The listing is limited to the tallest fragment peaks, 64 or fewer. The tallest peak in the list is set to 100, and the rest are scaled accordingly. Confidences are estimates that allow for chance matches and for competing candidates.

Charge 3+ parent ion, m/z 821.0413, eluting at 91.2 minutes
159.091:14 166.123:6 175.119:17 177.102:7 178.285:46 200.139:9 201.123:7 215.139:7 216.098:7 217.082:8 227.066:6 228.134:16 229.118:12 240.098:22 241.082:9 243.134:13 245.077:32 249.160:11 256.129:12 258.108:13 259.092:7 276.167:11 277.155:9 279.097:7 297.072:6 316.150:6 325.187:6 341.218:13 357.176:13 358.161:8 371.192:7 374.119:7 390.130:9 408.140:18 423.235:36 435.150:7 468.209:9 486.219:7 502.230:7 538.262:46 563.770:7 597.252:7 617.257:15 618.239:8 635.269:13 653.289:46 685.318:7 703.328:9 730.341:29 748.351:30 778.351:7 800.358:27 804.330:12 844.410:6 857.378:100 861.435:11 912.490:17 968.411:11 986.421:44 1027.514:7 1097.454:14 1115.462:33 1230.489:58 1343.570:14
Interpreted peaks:
175.119,y1 +R
276.167,y2 +T
423.235,y3 +F
538.262,y4 +D
653.289,y5 +D
800.358,y6 +F
857.378,y7 +G
986.421,y8 +E
1115.462,y9 +E
1230.489,y10 +D
1343.570,y11 +L
245.077,b2 +ED
408.140,b3 +Y
635.269,b5 +LN
748.351,b6 +L
861.435,b7 +I
968.411,y8-H2O
1097.454,y9-H2O
227.066,b2-H2O
390.130,b3-H2O
617.257,b5-H2O
618.239,b5-NH3
730.341,b6-H2O
844.410,b7-NH3
217.082,a2
200.139,LN-CO internal
201.123,LD-CO internal
215.139,IE-CO internal
228.134,LN internal
229.118,LD internal
240.098,EQ-H2O internal
241.082,EE-H2O internal
243.134,IE internal
249.160,YL-CO internal
258.108,EQ internal
259.092,EE internal
277.155,YL internal
279.097,DY internal
341.218,LNL internal
357.176,QLD internal
358.161,LDE internal
371.192,IEQ internal
374.119,DEE internal
435.150,GFDD internal
486.219,EQLD internal
Rank 1: EDYLNLIEQLDEEGFDDFTR
Reliability: 99%
Molecular formula: C108H157N25O41
Monoisotopic mass: 2460.0969 Da
Mass error: +2.1 ppm
Share of listed intensity explained: 81%
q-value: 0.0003
Protein match: Ribosomal protein S12 methylthiotransferase accessory factor YcaO (ycaO, P75838)
Protein's organism: Escherichia coli
Residues the ladder does not order: E1-D2, L4-N5, E8-Q9

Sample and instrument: The specimen is from Escherichia coli. The peptides result from digestion with trypsin. Instrument for these spectra: Orbitrap Fusion Lumos.